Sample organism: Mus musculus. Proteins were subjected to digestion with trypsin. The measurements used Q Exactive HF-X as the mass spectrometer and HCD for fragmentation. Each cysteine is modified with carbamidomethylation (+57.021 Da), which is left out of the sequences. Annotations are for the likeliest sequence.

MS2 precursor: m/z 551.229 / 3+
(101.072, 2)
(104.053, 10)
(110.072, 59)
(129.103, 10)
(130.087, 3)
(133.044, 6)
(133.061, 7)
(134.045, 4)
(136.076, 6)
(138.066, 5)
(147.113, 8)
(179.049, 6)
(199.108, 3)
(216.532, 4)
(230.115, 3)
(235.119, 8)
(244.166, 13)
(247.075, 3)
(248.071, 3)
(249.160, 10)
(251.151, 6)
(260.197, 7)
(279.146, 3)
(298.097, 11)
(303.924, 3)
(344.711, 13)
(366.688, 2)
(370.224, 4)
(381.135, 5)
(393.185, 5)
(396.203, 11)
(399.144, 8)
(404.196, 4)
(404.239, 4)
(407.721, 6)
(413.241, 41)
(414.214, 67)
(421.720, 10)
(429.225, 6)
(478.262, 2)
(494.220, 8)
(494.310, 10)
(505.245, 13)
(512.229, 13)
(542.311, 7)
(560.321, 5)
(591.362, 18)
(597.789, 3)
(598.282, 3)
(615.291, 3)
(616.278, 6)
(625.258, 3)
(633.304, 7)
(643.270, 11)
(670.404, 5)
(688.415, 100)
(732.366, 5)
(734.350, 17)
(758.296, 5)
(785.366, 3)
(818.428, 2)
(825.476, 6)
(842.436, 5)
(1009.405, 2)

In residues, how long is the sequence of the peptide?
The peptide is 13 residues long.

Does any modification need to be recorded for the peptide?
Yes, deamidation on N6.

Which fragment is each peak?
- 147.113: y(1) +K
- 244.166: y(2) +P
- 404.196: y(3) +C
- 505.245: y(4) +T
- 633.304: y(5) +Q
- 734.350: y(6) +T
- 1009.405: y(8) +N[+0.9840]C
- 298.097: b(2) +CH
- 399.144: b(3) +T
- 512.229: b(4) +I
- 643.270: b(5) +M
- 758.296: b(6) +N[+0.9840]
- 129.103: y(1)-H2O
- 130.087: y(1)-NH3
- 615.291: y(5)-H2O
- 616.278: y(5)-NH3
- 381.135: b(3)-H2O
- 494.220: b(4)-H2O
- 625.258: b(5)-H2O
- 133.044: a(1)
- 101.072: Imm-Q
- 104.053: Imm-M
- 110.072: Imm-H

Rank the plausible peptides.
CHTIMN[+0.9840]CTQTCPK
Est. probability: 0.99

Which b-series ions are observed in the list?
b2, b3, b4, b5 and b6.